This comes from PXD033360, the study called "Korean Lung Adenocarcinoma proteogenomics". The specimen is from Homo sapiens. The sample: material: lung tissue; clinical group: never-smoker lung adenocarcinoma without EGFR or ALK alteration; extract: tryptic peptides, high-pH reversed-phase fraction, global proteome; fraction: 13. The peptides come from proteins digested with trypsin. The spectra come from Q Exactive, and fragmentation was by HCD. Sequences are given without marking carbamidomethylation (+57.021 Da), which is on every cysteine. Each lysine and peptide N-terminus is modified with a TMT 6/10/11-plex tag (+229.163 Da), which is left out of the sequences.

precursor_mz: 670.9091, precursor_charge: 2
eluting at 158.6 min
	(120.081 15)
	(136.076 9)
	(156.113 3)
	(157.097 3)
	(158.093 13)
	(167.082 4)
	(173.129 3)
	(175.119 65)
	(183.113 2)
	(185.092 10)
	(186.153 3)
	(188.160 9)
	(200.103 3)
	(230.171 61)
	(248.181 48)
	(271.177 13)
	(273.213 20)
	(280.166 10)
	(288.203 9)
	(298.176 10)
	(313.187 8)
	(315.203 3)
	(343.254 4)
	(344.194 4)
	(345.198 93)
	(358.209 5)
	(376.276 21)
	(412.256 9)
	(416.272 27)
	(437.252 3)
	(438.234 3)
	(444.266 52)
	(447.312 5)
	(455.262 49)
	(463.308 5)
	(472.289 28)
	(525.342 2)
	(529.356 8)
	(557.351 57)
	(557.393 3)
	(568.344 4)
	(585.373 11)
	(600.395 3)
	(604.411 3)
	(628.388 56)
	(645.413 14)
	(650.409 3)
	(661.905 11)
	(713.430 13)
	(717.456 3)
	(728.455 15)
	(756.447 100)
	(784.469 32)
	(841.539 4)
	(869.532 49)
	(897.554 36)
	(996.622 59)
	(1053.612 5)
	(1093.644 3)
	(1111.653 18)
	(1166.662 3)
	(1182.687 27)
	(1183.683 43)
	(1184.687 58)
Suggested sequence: DVLAQLPSLR, 99%
Modified residues: only the fixed ones
Formula: C57[13C]4H106N15[15N]O17
Theoretical neutral mass: 1339.8026 Da
Precursor error: +0.8 ppm
Intensity explained: 73%
From protein: Trophoblast glycoprotein (TPBG, Q13641)
Order not fixed by the main ion series: P7-S8
Fragment annotation: 157.10: internal PS-CO, 158.09: y1-NH3, 167.08: internal PS-H2O, 175.12: y1, 185.09: internal PS, 200.10: internal AQ, 230.17: tag ion, 271.18: y2-NH3, 280.17: internal LPS-H2O, 288.20: y2, 298.18: internal LPS, 313.19: internal LAQ, 345.20: b1, 358.21: y3-NH3, 412.26: internal VLAQ, 416.27: a2, 444.27: b2, 455.26: y4-NH3, 472.29: y4, 529.36: a3, 557.35: b3, 568.34: y5-NH3, 585.37: y5, 600.40: a4, 628.39: b4, 661.91: precursor-H2O++, 713.43: y6, 728.46: a5, 756.45: b5, 784.47: y7, 841.54: a6, 869.53: b6, 897.55: y8, 996.62: y9, 1053.61: b8